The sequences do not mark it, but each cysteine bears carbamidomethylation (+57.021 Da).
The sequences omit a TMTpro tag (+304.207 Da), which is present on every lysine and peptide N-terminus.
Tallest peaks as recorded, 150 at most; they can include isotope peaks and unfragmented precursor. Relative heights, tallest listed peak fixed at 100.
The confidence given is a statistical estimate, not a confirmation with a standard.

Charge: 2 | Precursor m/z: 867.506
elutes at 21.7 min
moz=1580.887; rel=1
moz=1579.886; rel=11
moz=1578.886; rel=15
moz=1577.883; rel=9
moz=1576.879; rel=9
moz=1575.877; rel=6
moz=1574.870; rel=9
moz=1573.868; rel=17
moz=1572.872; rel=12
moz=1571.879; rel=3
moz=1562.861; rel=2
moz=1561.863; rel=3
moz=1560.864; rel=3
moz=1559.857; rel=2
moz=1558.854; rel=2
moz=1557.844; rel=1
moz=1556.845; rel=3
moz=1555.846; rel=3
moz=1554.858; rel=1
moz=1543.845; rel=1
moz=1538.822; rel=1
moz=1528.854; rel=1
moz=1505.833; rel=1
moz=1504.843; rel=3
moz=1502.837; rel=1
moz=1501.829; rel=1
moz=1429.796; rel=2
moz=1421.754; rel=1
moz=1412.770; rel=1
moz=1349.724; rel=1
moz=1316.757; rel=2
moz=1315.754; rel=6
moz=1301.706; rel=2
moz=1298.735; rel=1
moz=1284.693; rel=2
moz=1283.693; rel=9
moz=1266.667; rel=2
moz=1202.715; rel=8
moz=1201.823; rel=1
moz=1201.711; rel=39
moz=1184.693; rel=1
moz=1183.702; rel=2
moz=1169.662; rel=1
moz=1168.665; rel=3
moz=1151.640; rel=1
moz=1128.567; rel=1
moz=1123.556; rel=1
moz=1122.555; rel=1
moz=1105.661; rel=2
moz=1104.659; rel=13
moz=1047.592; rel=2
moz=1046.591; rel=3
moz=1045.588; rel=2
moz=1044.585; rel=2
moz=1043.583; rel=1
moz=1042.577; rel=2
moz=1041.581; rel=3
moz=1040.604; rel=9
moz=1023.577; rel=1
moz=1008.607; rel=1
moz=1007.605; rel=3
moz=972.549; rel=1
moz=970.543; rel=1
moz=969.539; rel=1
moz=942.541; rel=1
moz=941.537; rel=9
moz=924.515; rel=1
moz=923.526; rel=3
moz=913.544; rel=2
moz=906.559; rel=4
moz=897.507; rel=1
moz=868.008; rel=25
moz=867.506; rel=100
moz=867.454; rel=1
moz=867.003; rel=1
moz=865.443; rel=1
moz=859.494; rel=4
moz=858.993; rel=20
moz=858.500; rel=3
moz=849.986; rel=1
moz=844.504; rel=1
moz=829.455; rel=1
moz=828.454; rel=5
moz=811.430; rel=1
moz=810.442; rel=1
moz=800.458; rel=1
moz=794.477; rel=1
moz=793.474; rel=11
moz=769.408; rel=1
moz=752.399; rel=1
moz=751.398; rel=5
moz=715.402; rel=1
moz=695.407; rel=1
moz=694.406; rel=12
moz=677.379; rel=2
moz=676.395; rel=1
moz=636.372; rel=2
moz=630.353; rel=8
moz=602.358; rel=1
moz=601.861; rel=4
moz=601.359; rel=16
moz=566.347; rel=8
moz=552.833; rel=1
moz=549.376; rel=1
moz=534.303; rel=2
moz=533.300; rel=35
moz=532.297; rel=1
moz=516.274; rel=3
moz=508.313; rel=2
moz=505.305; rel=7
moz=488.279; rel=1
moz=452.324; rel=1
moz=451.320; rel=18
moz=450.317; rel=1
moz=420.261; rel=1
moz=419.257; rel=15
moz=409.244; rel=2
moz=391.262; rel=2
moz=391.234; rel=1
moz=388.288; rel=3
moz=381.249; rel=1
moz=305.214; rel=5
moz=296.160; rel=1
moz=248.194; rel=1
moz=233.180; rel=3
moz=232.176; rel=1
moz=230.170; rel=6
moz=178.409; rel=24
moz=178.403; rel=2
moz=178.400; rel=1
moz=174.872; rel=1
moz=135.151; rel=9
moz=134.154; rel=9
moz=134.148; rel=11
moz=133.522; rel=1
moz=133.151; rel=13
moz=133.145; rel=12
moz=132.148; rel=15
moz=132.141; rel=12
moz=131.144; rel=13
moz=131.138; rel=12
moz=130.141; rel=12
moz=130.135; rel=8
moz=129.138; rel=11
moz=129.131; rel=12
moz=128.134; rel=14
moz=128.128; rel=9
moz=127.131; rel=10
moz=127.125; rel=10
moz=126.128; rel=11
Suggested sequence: NNPPTIVQDK (prob. 99%)
PTMs: only the fixed ones; Theoretical neutral mass: 1732.9969 Da; Backbone bonds with an ion: 9 of 9; From protein: TOM1-like protein 2 (TOM1L2, Q6ZVM7); Protein positions: 107-116; Protein's organism: Homo sapiens; Measured neutral mass: 1732.997 Da; Order not shown by the fragments: none
Assignments: 126.128 -> reporter ion | 127.125 -> reporter ion | 127.131 -> reporter ion | 128.128 -> reporter ion | 128.134 -> reporter ion | 129.131 -> reporter ion | 129.138 -> reporter ion | 130.135 -> reporter ion | 130.141 -> reporter ion | 131.138 -> reporter ion | 131.144 -> reporter ion | 132.141 -> reporter ion | 132.148 -> reporter ion | 133.145 -> reporter ion | 133.151 -> reporter ion | 134.148 -> reporter ion | 134.154 -> reporter ion | 135.151 -> reporter ion | 296.160 -> internal-PPT | 305.214 -> whole tag | 391.262 -> a1 | 409.244 -> internal-PPTI | 419.257 -> b1 | 420.261 -> b1+i | 451.320 -> y1 | 452.324 -> y1+i | 505.305 -> a2 | 508.313 -> internal-PPTIV | 516.274 -> b2-NH3 | 533.300 -> b2 | 534.303 -> b2+i | 552.833 -> y7²⁺ | 566.347 -> y2 | 601.359 -> y8²⁺ | 601.861 -> y8²⁺+i | 602.358 -> y8²⁺+2i | 630.353 -> b3 | 636.372 -> internal-PPTIVQ | 676.395 -> y3-H2O | 677.379 -> y3-NH3 | 694.406 -> y3 | 695.407 -> y3+i | 793.474 -> y4 | 794.477 -> y4+i | 800.458 -> a5 | 810.442 -> b5-H2O | 811.430 -> b5-NH3 | 828.454 -> b5 | 829.455 -> b5+i | 858.500 -> prec-H2O²⁺ | 858.993 -> prec-NH3²⁺ | 859.494 -> prec-NH3²⁺+i | 867.506 -> prec²⁺ | 868.008 -> prec²⁺+i | 906.559 -> y5 | 913.544 -> a6 | 923.526 -> b6-H2O | 924.515 -> b6-NH3 | 941.537 -> b6 | 942.541 -> b6+i | 1007.605 -> y6 | 1008.607 -> y6+i | 1023.577 -> b7-NH3 | 1040.604 -> b7 | 1104.659 -> y7 | 1105.661 -> y7+i | 1151.640 -> b8-NH3 | 1168.665 -> b8 | 1169.662 -> b8+i | 1183.702 -> y8-H2O | 1201.711 -> y8 | 1202.715 -> y8+i | 1266.667 -> b9-NH3 | 1283.693 -> b9 | 1284.693 -> b9+i | 1298.735 -> y9-NH3 | 1315.754 -> y9 | 1316.757 -> y9+i

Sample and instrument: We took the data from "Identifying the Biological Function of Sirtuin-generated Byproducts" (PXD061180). Sample species: Homo sapiens. Recorded for this sample: strain: HCT116; material: cell lysate; extract: soluble fraction after 48-58 °C heat gradient; multiplexed treatments: water control, O-acetyl-ADP-ribose, ADP-ribose, nicotinamide, NAD, AMP (1 mM each). The sample was digested using trypsin. Measured on Orbitrap Fusion Lumos (HCD).